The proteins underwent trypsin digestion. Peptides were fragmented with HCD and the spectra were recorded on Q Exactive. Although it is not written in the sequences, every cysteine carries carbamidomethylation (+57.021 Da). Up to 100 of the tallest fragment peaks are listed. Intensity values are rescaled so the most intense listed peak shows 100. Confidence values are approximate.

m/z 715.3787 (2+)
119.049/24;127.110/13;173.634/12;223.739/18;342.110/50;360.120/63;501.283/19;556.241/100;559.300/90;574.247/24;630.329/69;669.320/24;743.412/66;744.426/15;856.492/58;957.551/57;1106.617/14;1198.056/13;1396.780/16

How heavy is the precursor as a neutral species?
Taking the proton mass 1.00728 off the m/z and then multiplying by 2 gives 1428.743 Da.

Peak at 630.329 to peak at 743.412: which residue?
That is a gap of 113.083, so it matches leucine or isoleucine (L/I) (residue mass 113.084).

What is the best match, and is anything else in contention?
[Gln->pyro-Glu]-QTM[Oxidation]LTLLAPWTR (99%)

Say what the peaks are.
| m/z | ion |
|---|---|
| 559.300 | y4 |
| 630.329 | y5 |
| 743.412 | y6 |
| 856.492 | y7 |
| 957.551 | y8 |
| 360.120 | b3 |
| 574.247 | b5 |
| 342.110 | b3-H2O |
| 556.241 | b5-H2O |
| 669.320 | b6-H2O |

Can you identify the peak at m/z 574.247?
The peak at m/z 574.247 is b5: the first 5 residues (QTMLT), charge 1+.

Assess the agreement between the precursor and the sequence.
By calculation the m/z is 715.3790, which means an error of -0.5 ppm.

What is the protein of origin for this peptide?
Uncharacterized protein (DDB_G0267496, Q55GV6, Dictyostelium discoideum), residues 1303 to 1314.